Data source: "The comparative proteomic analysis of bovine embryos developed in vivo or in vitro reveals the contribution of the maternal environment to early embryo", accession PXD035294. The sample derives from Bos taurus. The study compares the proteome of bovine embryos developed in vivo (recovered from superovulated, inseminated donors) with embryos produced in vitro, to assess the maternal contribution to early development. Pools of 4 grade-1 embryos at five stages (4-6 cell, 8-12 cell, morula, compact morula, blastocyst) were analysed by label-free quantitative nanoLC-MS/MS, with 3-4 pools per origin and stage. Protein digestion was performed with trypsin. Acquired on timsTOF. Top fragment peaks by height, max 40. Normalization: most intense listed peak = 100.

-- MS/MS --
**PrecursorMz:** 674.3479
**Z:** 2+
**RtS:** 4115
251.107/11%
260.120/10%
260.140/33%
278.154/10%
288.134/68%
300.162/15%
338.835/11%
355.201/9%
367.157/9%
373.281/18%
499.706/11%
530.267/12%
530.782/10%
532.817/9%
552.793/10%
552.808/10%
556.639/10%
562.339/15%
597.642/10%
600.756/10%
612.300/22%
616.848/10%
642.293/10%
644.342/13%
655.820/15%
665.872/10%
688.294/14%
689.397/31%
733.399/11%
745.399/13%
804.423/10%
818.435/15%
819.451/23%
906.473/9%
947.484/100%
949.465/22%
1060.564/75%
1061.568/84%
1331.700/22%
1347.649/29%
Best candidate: TWLEEQGMILK
Confidence: very strong
PTMs: none | Chemical formula: C61H98N14O18S | Error: -6.8 ppm | Explained intensity: 53% | Cleavages seen: 5 of 10 | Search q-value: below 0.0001 | Protein match: DNA ligase (LIG1, A0A3S5ZPU0) | Residues: 643-653 | Residues whose order the peaks leave open: T1-W2, Q6-M8, I9-K11
Interpreted peaks: 373.281: y_3 | 689.397: y_6 | 818.435: y_7 | 947.484: y_8 | 1060.564: y_9 | 530.782: y_9 2+ | 288.134: b_2 | 530.267: b_4 | 260.140: a_2 | 1061.568: y_9 isotope